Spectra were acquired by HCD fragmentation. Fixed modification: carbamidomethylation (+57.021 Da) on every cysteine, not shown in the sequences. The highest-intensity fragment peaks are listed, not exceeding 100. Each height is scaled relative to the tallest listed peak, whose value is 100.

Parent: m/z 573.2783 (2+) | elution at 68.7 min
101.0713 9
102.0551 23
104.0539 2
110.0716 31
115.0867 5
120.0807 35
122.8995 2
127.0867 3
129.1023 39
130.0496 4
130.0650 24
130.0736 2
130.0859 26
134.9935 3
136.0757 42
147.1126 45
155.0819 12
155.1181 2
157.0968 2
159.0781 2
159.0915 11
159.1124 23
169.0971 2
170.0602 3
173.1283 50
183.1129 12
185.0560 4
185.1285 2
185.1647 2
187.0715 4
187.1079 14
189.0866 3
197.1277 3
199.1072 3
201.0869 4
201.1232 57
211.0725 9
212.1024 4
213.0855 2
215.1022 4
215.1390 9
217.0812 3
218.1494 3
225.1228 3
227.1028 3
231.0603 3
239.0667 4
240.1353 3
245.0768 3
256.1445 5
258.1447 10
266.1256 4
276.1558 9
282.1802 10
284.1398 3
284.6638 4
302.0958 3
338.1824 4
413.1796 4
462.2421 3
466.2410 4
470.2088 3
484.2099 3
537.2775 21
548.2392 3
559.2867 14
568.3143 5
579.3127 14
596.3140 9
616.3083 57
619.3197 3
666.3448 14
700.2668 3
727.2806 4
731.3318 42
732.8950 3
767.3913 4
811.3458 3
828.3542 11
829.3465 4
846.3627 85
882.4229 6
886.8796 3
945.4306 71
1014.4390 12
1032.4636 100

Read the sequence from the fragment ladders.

A neutral mass of 1144.542 Da follows from the precursor at m/z 573.2783 with charge 2+.

The y ladder begins at 19.018 (water plus a proton) and is read from the C-terminus:
y1 147.1126: +128.0948 = K
y2 276.1558: +129.0432 = E
y4 559.2867: +283.1309 = maybe P + W; order not shown
y5 616.3083: +57.0216 = G
y6 731.3318: +115.0235 = D
y7 846.3627: +115.0309 = D
y8 945.4306: +99.0679 = V
y9 1032.4636: +87.0330 = S
Last y ion to MH+: 113.09 = L/I

These singly charged ions give only part of the sequence: LSVDDG<283.1309>EK. Read L as L or I.

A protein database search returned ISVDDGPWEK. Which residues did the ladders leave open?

283.1309 Da is PW, whose residues add up to 283.132.
The whole peptide comes to 1144.540 Da, against 1144.542 measured.

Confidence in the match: 99%
Peaks accounted for: 102.0551 -> immonium E; 127.0867 -> int. GP-CO; 129.1023 -> y1-H2O; 130.0859 -> y1-NH3; 147.1126 -> y1; 155.0819 -> int. GP; 159.0915 -> immonium W; 159.1124 -> int. SV-CO; 169.0971 -> int. SV-H2O; 173.1283 -> a2; 183.1129 -> b2-H2O; 187.1079 -> int. SV; 201.1232 -> b2; 215.1022 -> int. VD; 231.0603 -> int. DD; 256.1445 -> int. PW-CO; 258.1447 -> y2-H2O; 276.1558 -> y2; 282.1802 -> b3-H2O; 284.1398 -> int. PW; 413.1796 -> int. PWE; 559.2867 -> y4; 616.3083 -> y5; 731.3318 -> y6; 828.3542 -> y7-H2O; 846.3627 -> y7; 945.4306 -> y8; 1032.4636 -> y9